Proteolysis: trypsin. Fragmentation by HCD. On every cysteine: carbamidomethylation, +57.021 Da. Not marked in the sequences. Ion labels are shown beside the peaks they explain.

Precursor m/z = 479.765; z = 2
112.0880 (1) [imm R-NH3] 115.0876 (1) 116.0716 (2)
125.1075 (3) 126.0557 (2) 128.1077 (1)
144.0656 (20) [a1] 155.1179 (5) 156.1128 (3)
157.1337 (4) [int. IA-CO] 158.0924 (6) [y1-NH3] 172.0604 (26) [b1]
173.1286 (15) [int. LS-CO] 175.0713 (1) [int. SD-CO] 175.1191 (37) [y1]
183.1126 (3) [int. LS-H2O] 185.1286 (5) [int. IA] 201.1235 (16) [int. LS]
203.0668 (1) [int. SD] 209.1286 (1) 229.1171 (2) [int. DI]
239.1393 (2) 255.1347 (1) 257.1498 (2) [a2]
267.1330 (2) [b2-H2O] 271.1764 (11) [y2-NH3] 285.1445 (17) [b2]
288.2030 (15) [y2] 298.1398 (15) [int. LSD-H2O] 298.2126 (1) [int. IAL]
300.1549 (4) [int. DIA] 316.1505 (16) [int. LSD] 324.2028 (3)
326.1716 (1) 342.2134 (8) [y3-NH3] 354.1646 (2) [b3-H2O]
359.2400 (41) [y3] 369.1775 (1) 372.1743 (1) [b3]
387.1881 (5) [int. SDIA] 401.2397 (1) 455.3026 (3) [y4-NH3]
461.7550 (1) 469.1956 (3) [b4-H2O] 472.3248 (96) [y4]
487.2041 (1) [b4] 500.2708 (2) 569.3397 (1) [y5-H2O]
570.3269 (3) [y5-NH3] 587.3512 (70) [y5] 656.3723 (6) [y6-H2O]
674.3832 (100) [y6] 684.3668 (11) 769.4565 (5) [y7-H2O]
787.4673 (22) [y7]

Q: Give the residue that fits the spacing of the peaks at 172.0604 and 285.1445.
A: A gap of 113.0841 fits leucine or isoleucine (L/I), residue mass 113.0841.

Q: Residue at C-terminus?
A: Arginine [R].

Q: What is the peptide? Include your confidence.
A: [Acetyl]-ELSDIALR (near certain)

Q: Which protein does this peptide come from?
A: Fructose-bisphosphate aldolase C (ALDOC, P09972), residues 15 to 22.

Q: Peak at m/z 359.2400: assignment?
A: The annotation at m/z 359.2400 is y3, which stands for the last 3 residues (ALR), charge 1+.

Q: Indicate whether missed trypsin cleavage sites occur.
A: Count: 0.

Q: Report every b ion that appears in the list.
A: b1, b2, b3 and b4.